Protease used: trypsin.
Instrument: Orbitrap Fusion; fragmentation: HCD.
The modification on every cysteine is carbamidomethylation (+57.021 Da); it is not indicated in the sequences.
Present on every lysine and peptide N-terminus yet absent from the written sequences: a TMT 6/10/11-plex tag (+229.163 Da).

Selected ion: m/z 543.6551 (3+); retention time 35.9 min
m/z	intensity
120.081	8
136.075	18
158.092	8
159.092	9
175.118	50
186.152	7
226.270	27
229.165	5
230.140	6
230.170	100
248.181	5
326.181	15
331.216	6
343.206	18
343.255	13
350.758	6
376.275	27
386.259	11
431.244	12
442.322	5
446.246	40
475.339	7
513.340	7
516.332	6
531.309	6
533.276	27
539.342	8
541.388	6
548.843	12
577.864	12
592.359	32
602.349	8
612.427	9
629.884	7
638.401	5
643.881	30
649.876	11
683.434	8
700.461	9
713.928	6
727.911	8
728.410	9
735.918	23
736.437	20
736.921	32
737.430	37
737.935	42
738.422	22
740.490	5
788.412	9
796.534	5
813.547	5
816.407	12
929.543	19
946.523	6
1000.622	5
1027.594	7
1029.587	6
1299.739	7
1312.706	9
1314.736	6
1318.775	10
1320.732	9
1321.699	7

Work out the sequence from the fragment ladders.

Charge 3+ and m/z 543.6551 put the neutral mass of the precursor at 1627.943 Da.

The y series is read from the C-terminus and starts from water plus a proton (19.018):
y1 175.118: +156.100 = R
y3 343.206: +168.088 = tentatively A + P, order unknown
y4 700.461: +357.255 = K(+229.16)
y5 813.547: +113.086 = L/I
The whole peptide (MH+) lies 815.40 above the last y ion, matching a stretch of undetermined residues

b series, read from the N-terminus, beginning at a proton (1.007):
b1 331.216: +330.209 = T with the terminal +229.16
b2 446.246: +115.030 = D
b3 533.276: +87.030 = S
b5 816.407: +283.131 = tentatively P + W, order unknown

The steps fix TDS{283.131}LK{168.088}R, where a mass stands for residues that they leave open. L stands for leucine or isoleucine, which have the same mass.

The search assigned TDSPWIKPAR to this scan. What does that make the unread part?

PW accounts for the 283.131 gap (calc. 283.132).
PA accounts for the 168.088 gap (calc. 168.090).
Its calculated mass is 1627.945 Da, and the precursor gives 1627.943.

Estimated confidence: 99%
Assigned peaks: 158.092 = y1-NH3 | 159.092 = imm W | 175.118 = y1 | 230.170 = whole tag | 326.181 = y3-NH3 | 331.216 = b1 | 343.206 = y3 | 446.246 = b2 | 533.276 = b3 | 548.843 = y7++ | 592.359 = y8++ | 643.881 = b7++ | 649.876 = y9++ | 683.434 = y4-NH3 | 700.461 = y4 | 788.412 = a5 | 813.547 = y5 | 816.407 = b5